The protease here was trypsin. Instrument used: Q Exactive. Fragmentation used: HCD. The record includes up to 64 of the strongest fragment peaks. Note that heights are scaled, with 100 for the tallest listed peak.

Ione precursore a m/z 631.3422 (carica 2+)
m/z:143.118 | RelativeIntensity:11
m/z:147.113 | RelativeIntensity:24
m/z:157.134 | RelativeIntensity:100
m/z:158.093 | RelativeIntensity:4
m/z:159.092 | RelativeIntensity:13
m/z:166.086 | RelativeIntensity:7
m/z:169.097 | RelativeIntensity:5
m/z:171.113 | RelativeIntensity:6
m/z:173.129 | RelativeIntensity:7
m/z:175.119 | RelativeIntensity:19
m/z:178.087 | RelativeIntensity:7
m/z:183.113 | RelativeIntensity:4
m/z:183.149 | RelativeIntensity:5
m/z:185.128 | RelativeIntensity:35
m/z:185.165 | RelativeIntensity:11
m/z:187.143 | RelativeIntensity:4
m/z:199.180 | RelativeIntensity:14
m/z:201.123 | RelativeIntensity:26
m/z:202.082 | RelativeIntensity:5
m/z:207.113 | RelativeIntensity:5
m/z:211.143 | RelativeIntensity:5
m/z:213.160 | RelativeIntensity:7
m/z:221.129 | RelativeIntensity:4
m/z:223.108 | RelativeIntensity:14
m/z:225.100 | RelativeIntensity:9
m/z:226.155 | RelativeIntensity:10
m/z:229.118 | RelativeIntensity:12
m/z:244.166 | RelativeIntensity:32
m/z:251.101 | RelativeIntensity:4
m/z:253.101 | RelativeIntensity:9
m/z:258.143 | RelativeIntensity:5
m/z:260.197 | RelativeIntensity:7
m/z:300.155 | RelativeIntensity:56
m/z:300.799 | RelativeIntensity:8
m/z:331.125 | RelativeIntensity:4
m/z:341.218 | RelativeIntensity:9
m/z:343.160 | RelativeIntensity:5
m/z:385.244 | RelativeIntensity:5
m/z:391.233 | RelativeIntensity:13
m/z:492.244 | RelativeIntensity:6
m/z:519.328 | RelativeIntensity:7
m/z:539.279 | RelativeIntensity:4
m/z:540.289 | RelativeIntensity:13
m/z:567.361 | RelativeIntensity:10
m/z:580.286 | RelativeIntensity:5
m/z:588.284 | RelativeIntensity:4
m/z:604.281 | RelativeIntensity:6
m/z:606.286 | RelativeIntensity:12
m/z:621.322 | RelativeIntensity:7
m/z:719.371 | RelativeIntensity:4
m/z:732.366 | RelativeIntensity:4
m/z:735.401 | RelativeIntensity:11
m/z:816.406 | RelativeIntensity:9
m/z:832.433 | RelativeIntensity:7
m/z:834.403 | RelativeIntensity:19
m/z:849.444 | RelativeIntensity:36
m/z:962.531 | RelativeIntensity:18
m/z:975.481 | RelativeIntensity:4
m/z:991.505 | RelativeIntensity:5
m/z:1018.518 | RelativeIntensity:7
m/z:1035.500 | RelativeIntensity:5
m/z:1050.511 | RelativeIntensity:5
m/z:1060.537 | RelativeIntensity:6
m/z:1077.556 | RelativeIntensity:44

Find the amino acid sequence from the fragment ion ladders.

The precursor's neutral mass is 1260.670 Da, given m/z 631.3422 and charge 2+.

y series from the C-terminal end, starting value H2O + H+ (19.018):
y1 147.113: +128.095 = K
y2 244.166: +97.053 = P
y3 391.233: +147.067 = F
y4 519.328: +128.095 = K
y6 735.401: +216.073 = a gap that may be D + T, or E + S (this step gives no order)
y7 849.444: +114.043 = N
y8 962.531: +113.087 = L/I
y9 1077.556: +115.025 = D
From the last y ion to the whole peptide (MH+): 184.12 = a gap that may be A + L/I (this step gives no order)

b series, N-terminal residue first, counted from a proton (1.007):
b2 185.128: +184.121 = a gap that may be A + L/I (this step gives no order)
b3 300.155: +115.027 = D
b 1018.518: +718.363 = a stretch that the mass alone does not identify
Last b ion to whole peptide (MH+, less water): 225.15 = a gap that may be K + P (this step gives no order)

Result: (184.121 Da)DLN(216.073 Da)KFPK, incomplete where a mass is shown. L is written for L/I.

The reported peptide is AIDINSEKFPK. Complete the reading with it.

AI weighs 184.121, for the gap of 184.121.
SE weighs 216.075, for the gap of 216.073.
Total: 1260.671 Da calculated, 1260.670 Da from the precursor.

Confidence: firm, 99%
Interpreted peaks: 147.113 = y1, 157.134 = a2, 185.128 = b2, 201.123 = ID-28 internal, 202.082 = NS internal, 226.155 = y2-18, 229.118 = ID internal, 244.166 = y2, 258.143 = EK internal, 300.155 = b3, 331.125 = NSE internal, 343.160 = DIN internal, 391.233 = y3, 492.244 = SEKF internal, 519.328 = y4, 539.279 = y9^2+, 735.401 = y6, 849.444 = y7, 962.531 = y8, 1018.518 = b9, 1060.537 = y9-17, 1077.556 = y9